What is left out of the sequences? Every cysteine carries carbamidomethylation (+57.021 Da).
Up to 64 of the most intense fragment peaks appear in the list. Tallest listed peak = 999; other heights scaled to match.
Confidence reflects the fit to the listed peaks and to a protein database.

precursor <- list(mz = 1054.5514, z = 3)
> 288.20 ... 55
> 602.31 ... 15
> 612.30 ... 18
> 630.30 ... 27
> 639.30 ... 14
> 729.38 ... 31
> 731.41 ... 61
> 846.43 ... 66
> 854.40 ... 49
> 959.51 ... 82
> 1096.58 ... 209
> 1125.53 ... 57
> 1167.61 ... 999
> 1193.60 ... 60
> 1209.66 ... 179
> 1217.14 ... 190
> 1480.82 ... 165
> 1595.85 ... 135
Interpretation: VAN(+0.98)GSSLVVPQGGQGTIDTAVLHLDTNLDIR
Confidence: likely
Alternatives: none
Neutral mass: 3160.632 Da
Peak identities:
288.20  y2
602.31  a7
612.30  b7-H2O
630.30  b7
729.38  b8
731.41  y6
846.43  y7
959.51  y8
1096.58  y9
1167.61  b13
1209.66  y10
1217.14  y23^2+
1480.82  y13
1595.85  y14

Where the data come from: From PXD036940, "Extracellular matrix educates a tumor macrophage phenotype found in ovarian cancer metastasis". The sample material stems from Homo sapiens. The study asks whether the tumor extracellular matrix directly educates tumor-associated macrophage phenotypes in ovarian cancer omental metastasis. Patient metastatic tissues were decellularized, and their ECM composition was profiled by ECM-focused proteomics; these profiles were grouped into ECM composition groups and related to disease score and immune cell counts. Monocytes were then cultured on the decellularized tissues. Conditions of this sample: clinical group: ovarian cancer metastasis; extract: ECM enrichment, urea solubilization, trypsin digest. The protease here was trypsin. The instrument in this experiment was Q Exactive.